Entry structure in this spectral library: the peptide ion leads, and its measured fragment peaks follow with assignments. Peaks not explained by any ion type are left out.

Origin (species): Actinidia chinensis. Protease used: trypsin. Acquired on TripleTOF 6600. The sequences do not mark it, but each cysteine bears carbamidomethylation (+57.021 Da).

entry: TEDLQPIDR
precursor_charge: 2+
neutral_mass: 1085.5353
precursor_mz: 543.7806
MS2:
856.447/1000 (y(7))
741.424/437 (y(6))
500.281/879 (y(4))
459.207/250 (b(4))
231.099/437 (b(2))
$$$$
Estimated probability: 90%

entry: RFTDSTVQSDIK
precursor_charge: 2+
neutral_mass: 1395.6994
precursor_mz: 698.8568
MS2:
1137.522/1000 (b(10))
1093.517/46 (y(10))
935.462/111 (b(8))
877.451/167 (y(8))
807.401/167 (b(7))
690.344/173 (precursor-NH3 2+)
689.853/167 (precursor-H2O 2+)
520.259/222 (b(4))
260.194/444 (y(2))
147.112/167 (y(1))
$$$$
Estimated probability: 99%

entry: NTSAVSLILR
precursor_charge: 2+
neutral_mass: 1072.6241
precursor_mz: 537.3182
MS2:
959.589/15 (y(9))
858.539/1000 (y(8))
840.528/28 (y(8)-H2O)
771.508/424 (y(7))
768.428/11 (b(8)-H2O)
700.472/407 (y(6))
601.404/413 (y(5))
514.370/42 (y(4))
480.298/16 (y(9) 2+)
473.234/23 (b(5))
456.209/15 (b(5)-NH3)
455.224/21 (b(5)-H2O)
445.239/16 (a(5))
401.287/45 (y(3))
374.168/47 (b(4))
356.155/106 (b(4)-H2O)
303.130/21 (b(3))
288.204/26 (y(2))
286.105/12 (b(3)-NH3)
285.117/32 (b(3)-H2O)
216.099/206 (b(2))
199.073/15 (b(2)-NH3)
198.087/23 (b(2)-H2O)
188.103/210 (a(2))
175.118/24 (y(1))
159.078/13 (internal SA)
$$$$
Estimated probability: 99%